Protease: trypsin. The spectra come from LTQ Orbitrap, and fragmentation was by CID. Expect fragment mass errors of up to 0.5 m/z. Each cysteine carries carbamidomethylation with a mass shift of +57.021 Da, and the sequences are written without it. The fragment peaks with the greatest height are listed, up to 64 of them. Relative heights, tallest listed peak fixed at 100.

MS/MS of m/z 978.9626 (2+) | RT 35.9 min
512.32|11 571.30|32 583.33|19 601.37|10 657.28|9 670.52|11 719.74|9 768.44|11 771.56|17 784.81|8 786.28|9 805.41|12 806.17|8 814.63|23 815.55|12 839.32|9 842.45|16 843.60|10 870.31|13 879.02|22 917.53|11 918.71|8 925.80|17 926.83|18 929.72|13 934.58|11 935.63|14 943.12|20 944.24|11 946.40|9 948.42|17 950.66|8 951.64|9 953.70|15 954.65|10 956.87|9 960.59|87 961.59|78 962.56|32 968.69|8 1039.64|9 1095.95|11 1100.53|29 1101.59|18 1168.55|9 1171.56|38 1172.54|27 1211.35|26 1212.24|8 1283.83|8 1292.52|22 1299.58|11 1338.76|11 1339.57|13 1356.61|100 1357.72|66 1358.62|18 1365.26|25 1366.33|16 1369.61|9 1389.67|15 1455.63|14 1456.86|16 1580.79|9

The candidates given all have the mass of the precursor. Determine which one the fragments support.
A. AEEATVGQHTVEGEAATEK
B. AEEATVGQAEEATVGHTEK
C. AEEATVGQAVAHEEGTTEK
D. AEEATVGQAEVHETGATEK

Candidate B: AEEATVGQAEEATVGHTEK. Matches (b and y ions) = 12 for A, 15 for B, 12 for C and 11 for D.

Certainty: very strong, 99%
Peak annotations: y5 (571.30), b6-H2O (583.33), b6 (601.37), b8-H2O (768.44), y7 (771.56), b8 (786.28), y16^2+ (814.63), b9-H2O (839.32), y8 (842.45), y8 13C (843.60), y17^2+ (879.02), y10 (1100.53), y10 13C (1101.59), b12-H2O (1168.55), y11 (1171.56), y11 13C (1172.54), y12 (1299.58), y13 (1356.61), y13 13C (1357.72), b14-NH3 (1369.61), y14 (1455.63), b16 (1580.79)